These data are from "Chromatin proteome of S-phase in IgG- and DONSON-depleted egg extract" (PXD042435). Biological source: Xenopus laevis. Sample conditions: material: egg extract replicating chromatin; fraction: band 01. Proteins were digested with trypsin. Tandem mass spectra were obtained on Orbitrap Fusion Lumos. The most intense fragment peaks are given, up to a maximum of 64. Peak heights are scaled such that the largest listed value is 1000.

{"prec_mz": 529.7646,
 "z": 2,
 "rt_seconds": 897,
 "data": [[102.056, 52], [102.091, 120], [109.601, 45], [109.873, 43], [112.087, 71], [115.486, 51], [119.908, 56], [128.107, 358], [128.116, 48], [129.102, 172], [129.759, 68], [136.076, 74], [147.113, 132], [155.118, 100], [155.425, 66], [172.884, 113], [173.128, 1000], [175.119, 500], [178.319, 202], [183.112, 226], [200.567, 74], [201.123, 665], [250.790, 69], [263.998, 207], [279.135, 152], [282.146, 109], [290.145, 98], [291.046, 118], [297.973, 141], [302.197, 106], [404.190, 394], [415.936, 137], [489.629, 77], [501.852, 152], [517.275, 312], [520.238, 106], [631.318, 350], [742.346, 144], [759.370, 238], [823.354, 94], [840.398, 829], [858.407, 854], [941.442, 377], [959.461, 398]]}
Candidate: no reliable match